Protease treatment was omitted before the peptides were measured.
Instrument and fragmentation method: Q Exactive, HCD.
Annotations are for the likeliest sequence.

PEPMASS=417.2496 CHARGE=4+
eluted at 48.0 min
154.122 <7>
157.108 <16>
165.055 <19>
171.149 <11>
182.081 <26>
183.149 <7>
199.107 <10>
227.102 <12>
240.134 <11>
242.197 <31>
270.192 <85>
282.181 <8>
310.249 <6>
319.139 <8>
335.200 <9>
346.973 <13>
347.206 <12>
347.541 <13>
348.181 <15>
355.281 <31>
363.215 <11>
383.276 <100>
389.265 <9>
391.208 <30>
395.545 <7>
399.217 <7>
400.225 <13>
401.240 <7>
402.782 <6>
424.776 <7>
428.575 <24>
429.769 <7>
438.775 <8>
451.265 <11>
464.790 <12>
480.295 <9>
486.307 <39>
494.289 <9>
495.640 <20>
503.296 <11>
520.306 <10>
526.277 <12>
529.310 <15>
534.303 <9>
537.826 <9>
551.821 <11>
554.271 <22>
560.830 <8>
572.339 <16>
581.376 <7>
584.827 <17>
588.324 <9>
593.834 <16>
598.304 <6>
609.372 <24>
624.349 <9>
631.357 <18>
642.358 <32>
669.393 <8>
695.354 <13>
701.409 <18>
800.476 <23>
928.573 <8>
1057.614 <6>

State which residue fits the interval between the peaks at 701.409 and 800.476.
The residue matching the gap of 99.067 is valine (V), residue mass 99.068.

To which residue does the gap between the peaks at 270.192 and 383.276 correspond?
Gap: 113.084 | Match: leucine or isoleucine (L/I) | Residue mass: 113.084

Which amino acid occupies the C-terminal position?
Y, that is, tyrosine.

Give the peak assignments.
{"182.081": "y1 +Y", "319.139": "y2 +H", "588.324": "y4 +RL", "701.409": "y5 +L", "800.476": "y6 +V", "928.573": "y7 +K", "464.790": "y7^2+", "1057.614": "y8 +E", "529.310": "y8^2+", "593.834": "y9^2+ +E", "642.358": "y10^2+ +P", "428.575": "y10^3+", "270.192": "b2 +RI", "383.276": "b3 +L", "609.372": "b5 +PE", "495.640": "b12^3+", "520.306": "y8-H2O^2+", "584.827": "y9-H2O^2+", "242.197": "a2", "355.281": "a3", "581.376": "a5", "199.107": "int PE-CO", "227.102": "int PE"}

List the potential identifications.
1) RILPEEKVLRLHY, 99%

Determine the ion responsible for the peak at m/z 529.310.
Identity of m/z 529.310: y8^2+ - the last 8 residues (EKVLRLHY), charge 2+.

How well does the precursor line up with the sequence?
From the calculated m/z, 417.2504, an error of -2.0 ppm follows.